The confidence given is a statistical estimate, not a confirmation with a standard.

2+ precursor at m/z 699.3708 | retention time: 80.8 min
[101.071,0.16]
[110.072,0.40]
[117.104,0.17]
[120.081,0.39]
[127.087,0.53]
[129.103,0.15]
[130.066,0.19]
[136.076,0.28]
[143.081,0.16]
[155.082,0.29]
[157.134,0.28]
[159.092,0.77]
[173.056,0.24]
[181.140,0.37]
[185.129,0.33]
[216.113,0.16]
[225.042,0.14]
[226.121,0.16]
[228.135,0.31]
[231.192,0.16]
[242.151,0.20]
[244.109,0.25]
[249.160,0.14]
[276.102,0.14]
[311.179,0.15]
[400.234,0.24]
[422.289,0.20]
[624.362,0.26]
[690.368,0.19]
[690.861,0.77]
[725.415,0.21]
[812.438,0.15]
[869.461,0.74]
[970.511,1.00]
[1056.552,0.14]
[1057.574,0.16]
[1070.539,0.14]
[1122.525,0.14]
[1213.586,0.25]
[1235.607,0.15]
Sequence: ALGWTGSTGAALMR[Label:13C(6)] (99%)
Mods: a heavy SILAC label on R14; Molecular formula: C54[13C]6H98N18O18S; Theoretical neutral mass: 1396.7228 Da; Explained intensity: 52%; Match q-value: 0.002; From protein: Cytoplasmic 60S subunit biogenesis factor ZNF622 (ZNF622, Q969S3); Position in protein: 428-441; Protein's organism: Homo sapiens; Observed mass: 1396.727 Da; Residues the ladder does not order: A1-L2, G9-M13
Annotated peaks: 143.081 int AA; 157.134 a2; 159.092 imm W; 181.140 y1; 185.129 b2; 216.113 int GW-CO; 242.151 b3; 244.109 int GW; 624.362 y6; 690.368 parent-H2O++; 690.861 parent-NH3++; 725.415 y7; 812.438 y8; 869.461 y9; 970.511 y10

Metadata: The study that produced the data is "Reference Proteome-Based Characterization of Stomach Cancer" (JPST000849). The sample comes from Homo sapiens. Proteins were digested with trypsin. Tandem mass spectra were obtained on Q Exactive by means of HCD fragmentation.